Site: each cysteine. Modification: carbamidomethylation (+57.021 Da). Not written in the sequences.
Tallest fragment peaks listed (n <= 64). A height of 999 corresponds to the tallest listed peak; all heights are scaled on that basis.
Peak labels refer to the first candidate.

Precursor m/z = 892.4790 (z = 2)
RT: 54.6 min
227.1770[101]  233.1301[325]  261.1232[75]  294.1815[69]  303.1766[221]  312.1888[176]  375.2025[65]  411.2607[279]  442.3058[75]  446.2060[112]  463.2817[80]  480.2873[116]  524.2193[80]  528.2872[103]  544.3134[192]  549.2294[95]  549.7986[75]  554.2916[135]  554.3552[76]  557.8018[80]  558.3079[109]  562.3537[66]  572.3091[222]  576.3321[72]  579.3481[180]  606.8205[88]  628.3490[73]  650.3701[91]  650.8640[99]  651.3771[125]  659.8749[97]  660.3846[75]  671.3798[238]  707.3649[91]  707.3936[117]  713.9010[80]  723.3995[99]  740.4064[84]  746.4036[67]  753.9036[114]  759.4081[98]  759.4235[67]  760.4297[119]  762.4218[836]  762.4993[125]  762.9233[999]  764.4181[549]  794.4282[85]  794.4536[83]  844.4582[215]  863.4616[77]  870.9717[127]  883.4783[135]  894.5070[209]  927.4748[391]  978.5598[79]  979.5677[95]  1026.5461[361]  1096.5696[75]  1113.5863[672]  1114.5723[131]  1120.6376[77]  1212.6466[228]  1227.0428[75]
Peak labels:
- y2 +QR, 303.1766
- y5 +PHL, 650.3701
- y6 +G, 707.3936
- y7 +G, 764.4181
- y8 +Y, 927.4748
- y9 +V, 1026.5461
- y10 +S, 1113.5863
- y11 +V, 1212.6466
- y11(2+), 606.8205
- y13(2+) +TL, 713.9010
- y14(2+) +P, 762.4218
- b2 +PY, 261.1232
- b5 +PTL, 572.3091
- b6 +V, 671.3798
- y10-NH3, 1096.5696
- y14-NH3(2+), 753.9036
- b5-H2O, 554.2916
- b7-H2O, 740.4064
- a2, 233.1301
- a5, 544.3134
- precursor-H2O(2+), 883.4783
- int PTL-H2O, 294.1815
- int PTL, 312.1888
- int PTLV, 411.2607
- y14(2+) 13C, 762.9233
Potential peptides:
  PYPTLVSVYGGPHLQR - low
  PYPTIVSVYGGPHLQR - low
These differ only by I and L, which have the same mass.
Observed mass: 1782.943 Da

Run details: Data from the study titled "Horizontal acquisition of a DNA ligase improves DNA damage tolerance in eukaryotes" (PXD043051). Sampled organism(s): Adineta vaga. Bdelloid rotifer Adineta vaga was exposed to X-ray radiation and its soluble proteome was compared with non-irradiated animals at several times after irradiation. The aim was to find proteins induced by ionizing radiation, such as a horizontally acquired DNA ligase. Sample conditions: material: whole animal soluble protein extract. Protease: trypsin. Data acquired on timsTOF Pro.